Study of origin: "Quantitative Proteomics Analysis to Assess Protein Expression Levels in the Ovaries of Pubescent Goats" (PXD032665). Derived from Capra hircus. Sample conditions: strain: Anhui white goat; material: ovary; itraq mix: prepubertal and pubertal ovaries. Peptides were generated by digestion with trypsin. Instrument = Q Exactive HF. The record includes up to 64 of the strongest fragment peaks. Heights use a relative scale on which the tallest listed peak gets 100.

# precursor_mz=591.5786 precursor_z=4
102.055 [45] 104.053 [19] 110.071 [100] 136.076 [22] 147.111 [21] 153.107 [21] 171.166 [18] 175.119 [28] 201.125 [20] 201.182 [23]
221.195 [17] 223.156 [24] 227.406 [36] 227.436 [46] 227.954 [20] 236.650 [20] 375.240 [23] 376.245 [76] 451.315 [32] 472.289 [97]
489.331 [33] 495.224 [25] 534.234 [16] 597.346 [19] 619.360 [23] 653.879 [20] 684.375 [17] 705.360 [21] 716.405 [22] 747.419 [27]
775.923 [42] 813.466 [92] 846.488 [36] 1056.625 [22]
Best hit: (+304.21)-ALEEVPIHIEDPPFPSIR
ID confidence: very strong
Mods: an iTRAQ 8-plex tag on the N-terminus
Calculated monoisotopic mass: 2362.2840 Da
Mass error: +0.6 ppm
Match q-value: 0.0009
Observed mass: 2362.285 Da
Order taken from the database: P6-I7, E10-D11, S16-I17
Ions assigned: 102.055 [imm E] | 110.071 [imm H] | 175.119 [y1] | 201.125 [SI internal] | 236.650 [y4++] | 375.240 [y3] | 376.245 [b1] | 472.289 [y4] | 489.331 [b2] | 495.224 [HIED internal] | 597.346 [b8++] | 619.360 [y5] | 653.879 [b9++] | 705.360 [PIHIED internal] | 716.405 [y6] | 747.419 [b4] | 775.923 [b11++] | 813.466 [y7] | 846.488 [b5] | 1056.625 [b7]